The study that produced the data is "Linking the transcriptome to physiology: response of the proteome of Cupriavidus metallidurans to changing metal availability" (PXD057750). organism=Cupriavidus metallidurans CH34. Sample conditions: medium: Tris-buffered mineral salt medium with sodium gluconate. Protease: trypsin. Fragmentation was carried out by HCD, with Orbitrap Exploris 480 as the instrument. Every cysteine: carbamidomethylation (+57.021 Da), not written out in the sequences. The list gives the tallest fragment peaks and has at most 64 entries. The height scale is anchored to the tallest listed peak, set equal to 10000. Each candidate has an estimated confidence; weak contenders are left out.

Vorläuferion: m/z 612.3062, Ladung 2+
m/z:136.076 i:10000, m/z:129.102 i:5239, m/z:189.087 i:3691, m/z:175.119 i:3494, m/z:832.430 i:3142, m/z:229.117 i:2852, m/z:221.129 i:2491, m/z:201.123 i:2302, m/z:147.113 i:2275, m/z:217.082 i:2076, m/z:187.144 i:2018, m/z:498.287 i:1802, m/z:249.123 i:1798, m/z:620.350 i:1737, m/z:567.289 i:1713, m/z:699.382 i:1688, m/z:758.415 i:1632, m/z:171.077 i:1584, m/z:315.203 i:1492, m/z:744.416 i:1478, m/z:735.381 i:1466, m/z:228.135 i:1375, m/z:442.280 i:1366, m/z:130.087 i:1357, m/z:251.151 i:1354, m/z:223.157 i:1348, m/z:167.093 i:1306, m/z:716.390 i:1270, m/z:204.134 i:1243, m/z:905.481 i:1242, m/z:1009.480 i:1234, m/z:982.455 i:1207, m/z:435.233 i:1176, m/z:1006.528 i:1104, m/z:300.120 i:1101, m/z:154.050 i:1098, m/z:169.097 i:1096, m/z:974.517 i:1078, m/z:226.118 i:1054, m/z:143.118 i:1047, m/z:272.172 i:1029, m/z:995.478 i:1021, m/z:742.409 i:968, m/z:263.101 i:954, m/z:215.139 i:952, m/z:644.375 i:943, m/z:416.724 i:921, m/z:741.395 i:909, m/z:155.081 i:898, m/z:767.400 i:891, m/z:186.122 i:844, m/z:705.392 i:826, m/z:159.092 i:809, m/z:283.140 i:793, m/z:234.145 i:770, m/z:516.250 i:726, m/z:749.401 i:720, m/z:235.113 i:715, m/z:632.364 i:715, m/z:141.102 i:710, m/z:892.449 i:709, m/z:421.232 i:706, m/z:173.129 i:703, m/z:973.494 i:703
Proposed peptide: VEYPDGFGLAR, very strong
Mods: none
Calculated mass: 1222.5982 Da
Error: -0.3 ppm
Backbone bonds with an ion: 5 of 10
From protein: Phosphomannomutase (cpsG, Q1LJT7)
Location: 409-419
Organism: Cupriavidus metallidurans
Precursor neutral mass: 1222.598 Da
Order not shown by the fragments: V1-E2, G6-A10
Assignments:
- 136.08: Imm-Y
- 175.12: y1
- 201.12: a2
- 229.12: b2
- 416.72: y8^2+
- 620.35: y6
- 735.38: y7
- 832.43: y8
- 995.48: y9